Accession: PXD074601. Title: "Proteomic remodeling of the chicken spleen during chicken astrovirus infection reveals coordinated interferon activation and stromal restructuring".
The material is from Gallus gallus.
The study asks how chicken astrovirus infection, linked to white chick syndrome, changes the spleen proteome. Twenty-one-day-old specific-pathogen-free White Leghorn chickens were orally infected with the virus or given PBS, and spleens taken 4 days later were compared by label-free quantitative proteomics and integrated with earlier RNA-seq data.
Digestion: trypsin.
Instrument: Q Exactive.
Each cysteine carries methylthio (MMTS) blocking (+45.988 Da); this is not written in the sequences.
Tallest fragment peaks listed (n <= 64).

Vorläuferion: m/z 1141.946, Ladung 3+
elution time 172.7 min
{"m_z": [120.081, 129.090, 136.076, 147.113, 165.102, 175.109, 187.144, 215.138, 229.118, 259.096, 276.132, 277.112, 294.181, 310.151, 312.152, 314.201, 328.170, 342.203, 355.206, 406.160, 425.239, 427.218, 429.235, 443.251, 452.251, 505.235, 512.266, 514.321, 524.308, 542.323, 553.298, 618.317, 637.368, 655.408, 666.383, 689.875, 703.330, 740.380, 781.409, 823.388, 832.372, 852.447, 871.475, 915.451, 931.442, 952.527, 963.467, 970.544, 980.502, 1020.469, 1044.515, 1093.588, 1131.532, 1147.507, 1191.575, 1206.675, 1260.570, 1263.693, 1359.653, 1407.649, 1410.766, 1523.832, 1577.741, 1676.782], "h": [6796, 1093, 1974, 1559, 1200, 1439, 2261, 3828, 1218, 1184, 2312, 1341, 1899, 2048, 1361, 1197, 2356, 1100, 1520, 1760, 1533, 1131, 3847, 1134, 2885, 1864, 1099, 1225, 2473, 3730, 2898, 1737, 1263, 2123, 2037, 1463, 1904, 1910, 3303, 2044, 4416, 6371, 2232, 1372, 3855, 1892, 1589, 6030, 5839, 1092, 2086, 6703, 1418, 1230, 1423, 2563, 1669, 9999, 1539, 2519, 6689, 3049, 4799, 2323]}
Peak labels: 147.113 is y1 +K; 294.181 is y2 +F; 452.251 is y4 +SA; 553.298 is y5 +T; 666.383 is y6 +L; 781.409 is y7 +D; 852.447 is y8 +A; 980.502 is y9 +Q; 1093.588 is y10 +L; 1206.675 is y11 +I; 1263.693 is y12 +G; 1410.766 is y13 +F; 1523.832 is y14 +L; 215.138 is b2 +TL; 429.235 is b4 +VD; 542.323 is b5 +I; 655.408 is b6 +L; 871.475 is b8 +SE; 970.544 is b9 +V; 524.308 is b5-H2O; 952.527 is b9-H2O; 187.144 is a2; 514.321 is a5; 229.118 is internal DI; 342.203 is internal DIL; 406.160 is internal FEE; 427.218 is internal VPET; 443.251 is internal ILSE; 703.330 is internal PETVFE; 120.081 is Imm-F
Candidate peptides: {"TLVDILSEVPETVFEEVLFGILQADLTSAFK": "99%"}
Formula: C159H251N33O50 | Theoretical neutral mass: 3422.8113 Da | Intensity explained: 61% | Bond coverage: 19 of 30 | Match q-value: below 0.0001 | Measured neutral mass: 3422.816 Da | Order not fixed by the main ion series: T1-L2, V3-D4, S7-E8, P10-V17, S28-A29
Probably mixed in: FQSAAIGALQEASEAYLVGLFEDTNLCAIHAK, 3+, precursor 1142.90. Ions: 355.206 is y3; 915.451 is y8; 1131.532 is y10; 1260.570 is y11; 1407.649 is y12; 1577.741 is y14